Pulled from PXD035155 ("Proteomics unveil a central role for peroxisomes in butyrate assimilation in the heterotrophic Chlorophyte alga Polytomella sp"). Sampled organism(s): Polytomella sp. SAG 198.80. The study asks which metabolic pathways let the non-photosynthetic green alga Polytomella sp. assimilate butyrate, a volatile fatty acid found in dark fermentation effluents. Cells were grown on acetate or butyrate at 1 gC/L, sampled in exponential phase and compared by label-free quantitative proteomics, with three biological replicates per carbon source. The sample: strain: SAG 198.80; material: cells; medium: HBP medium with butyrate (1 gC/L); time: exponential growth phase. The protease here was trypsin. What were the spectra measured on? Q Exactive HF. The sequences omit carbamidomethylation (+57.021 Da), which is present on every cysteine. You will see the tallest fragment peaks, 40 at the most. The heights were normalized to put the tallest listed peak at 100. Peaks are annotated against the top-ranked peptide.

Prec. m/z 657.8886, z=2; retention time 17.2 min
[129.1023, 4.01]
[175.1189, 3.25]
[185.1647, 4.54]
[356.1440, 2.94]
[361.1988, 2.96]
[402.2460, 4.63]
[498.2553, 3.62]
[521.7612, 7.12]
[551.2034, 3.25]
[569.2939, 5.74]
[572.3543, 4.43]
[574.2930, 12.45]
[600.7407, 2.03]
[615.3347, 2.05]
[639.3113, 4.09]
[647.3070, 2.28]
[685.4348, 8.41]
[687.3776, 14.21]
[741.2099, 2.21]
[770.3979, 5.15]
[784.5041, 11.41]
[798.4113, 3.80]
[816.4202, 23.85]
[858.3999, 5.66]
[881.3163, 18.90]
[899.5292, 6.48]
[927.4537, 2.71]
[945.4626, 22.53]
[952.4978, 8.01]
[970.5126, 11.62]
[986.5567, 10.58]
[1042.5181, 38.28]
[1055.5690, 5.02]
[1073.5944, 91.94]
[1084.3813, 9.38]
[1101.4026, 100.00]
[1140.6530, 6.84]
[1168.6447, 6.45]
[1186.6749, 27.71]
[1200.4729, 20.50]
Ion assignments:
  175.1189 y1
  572.3543 y5
  685.4348 y6
  784.5041 y7
  899.5292 y8
  986.5567 y9
  1073.5944 y10
  1186.6749 y11
  1140.6530 b11
Matches:
#1 KISSDVIIVANR, probability 99%
Chemical formula: C57H103N17O18
Mass error: -3.1 ppm
Matched intensity: 32%
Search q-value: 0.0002
Source protein: 40S ribosomal protein S7 (PPAR00522_LOCUS22298, A0A7S0YU64)